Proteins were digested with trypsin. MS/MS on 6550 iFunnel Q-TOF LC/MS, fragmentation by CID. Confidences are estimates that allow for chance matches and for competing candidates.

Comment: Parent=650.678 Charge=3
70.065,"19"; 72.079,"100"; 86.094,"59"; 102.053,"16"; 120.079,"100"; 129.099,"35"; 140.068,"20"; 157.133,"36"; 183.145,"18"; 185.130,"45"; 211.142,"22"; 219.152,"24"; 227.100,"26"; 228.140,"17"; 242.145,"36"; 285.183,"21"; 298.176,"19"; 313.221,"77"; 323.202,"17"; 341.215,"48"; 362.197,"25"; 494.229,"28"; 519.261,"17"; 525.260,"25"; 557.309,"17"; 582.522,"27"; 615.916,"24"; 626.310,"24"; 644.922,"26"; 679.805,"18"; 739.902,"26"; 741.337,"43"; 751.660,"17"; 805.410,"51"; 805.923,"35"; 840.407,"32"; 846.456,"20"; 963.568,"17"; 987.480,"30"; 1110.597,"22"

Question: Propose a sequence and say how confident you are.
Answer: AIGVPEPLSVFVDTYGTGK - secure, 99%

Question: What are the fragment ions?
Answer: {"70.065": "immonium P", "72.079": "immonium V", "86.094": "immonium L/I", "102.053": "immonium E", "120.079": "immonium F", "157.133": "a2", "185.130": "b2", "211.142": "internal PL", "227.100": "internal PE", "242.145": "b3", "298.176": "internal PLS", "313.221": "a4", "323.202": "b4-H2O", "341.215": "b4", "362.197": "y4", "525.260": "y5", "626.310": "y6", "741.337": "y7", "805.410": "y15++", "840.407": "y8", "846.456": "b9-H2O", "963.568": "b10", "987.480": "y9", "1110.597": "b11"}